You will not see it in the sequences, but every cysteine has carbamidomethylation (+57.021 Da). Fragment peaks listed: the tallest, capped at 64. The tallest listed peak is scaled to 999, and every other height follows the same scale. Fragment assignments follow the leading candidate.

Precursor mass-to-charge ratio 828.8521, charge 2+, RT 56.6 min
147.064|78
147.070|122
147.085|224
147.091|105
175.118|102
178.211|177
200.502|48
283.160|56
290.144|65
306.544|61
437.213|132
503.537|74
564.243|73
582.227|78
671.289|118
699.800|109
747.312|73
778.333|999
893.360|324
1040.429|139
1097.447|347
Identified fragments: y1 +R at 175.12 | y2 +D at 290.14 | y3 +F at 437.21 | y6 +PED at 778.33 | y7 +D at 893.36 | y8 +F at 1040.43 | y9 +G at 1097.45 | y11^2 +PF at 671.29 | y12^2 +G at 699.80 | b8-NH3 at 747.31 | internal PFGFD at 564.24
Possible peptides: {"SGNGPFGFDPEDFDR": "firm"}
Chemical formula: C73H97N19O26
Calculated monoisotopic mass: 1655.6852 Da
Precursor mass error: +2.7 ppm
Share of listed intensity explained: 71%
Protein's organism: Mycolicibacterium smegmatis
Stretches of unproven order: S1-N3, P5-F6, P10-D12

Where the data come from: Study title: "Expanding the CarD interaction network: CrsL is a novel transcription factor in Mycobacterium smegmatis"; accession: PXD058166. This sample is of Mycolicibacterium smegmatis origin. Conditions of this sample: material: cells; genotype: ApeB-FLAG; treatment: anhydrotetracycline induction; dose: 10 ng/mL anhydrotetracycline; time: stationary phase (24 h); medium: Middlebrook 7H9 with 0.2% glycerol and 0.05% Tween 80; extract: anti-FLAG immunoprecipitation eluate. Proteolysis: trypsin. The peptide ions were fragmented by HCD; the mass spectrometer was Orbitrap Fusion Lumos.